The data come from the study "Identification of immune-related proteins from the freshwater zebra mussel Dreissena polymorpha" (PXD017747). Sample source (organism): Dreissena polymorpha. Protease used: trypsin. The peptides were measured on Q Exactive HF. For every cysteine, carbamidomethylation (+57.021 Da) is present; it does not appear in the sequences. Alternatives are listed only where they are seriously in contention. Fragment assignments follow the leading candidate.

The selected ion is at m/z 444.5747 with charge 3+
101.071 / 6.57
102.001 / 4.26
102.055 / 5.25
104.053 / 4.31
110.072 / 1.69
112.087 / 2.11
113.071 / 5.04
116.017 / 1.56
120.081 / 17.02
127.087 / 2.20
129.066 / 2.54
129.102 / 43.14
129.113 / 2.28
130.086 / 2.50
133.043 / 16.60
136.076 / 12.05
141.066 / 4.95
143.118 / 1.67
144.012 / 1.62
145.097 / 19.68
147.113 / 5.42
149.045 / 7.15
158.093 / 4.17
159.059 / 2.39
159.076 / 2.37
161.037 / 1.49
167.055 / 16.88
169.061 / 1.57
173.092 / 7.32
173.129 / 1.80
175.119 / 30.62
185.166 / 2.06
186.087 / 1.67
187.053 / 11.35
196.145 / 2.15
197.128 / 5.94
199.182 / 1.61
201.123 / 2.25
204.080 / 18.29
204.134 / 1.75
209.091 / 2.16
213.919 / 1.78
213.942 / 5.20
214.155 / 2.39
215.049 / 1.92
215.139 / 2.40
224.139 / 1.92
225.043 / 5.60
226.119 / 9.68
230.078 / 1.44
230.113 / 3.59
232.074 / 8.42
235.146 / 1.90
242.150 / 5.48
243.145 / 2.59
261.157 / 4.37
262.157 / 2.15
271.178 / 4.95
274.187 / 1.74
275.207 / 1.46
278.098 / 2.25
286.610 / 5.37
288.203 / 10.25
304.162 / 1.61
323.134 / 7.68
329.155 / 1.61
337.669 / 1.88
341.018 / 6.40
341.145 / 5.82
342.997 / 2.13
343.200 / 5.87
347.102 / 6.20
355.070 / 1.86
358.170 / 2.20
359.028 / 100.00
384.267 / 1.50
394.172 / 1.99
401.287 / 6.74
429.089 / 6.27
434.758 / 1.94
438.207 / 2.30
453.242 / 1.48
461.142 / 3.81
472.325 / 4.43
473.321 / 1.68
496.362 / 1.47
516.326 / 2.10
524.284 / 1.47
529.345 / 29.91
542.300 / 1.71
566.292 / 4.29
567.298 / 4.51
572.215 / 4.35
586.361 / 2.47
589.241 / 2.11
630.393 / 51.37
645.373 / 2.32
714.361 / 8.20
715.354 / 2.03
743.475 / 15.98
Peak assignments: {"y1": 175.12, "y2": 288.20, "y3": 401.29, "y4": 472.33, "y5": 529.35, "y6": 630.39, "y7": 743.48, "b2": 232.07, "b3": 347.10, "b4": 461.14, "b5": 589.24, "y1-NH3": 158.09, "y2-NH3": 271.18, "b5-NH3": 572.22, "b5-NH3++": 286.61, "a1": 133.04, "a2": 204.08, "internal-TGA": 230.11, "internal-GAL": 242.15, "internal-ITGA": 343.20, "internal-DNK": 358.17, "immonium R-NH3": 112.09, "immonium R": 129.11}
Peptide call: CADNKITGALLR
Posterior probability: 99%
Next best: nothing close
PTMs: only the fixed ones | Molecular formula: C55H98N18O18S | Theoretical neutral mass: 1330.7027 Da | Precursor error: -0.3 ppm | Explained intensity: 36% | Bonds covered: 10 of 11 | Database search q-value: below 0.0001 | Protein: Uncharacterized protein (DPMN_096577, A0A9D4R4L2) | Position in protein: 57-68 | Taxon: Dreissena polymorpha | Order taken from the database: C1-A2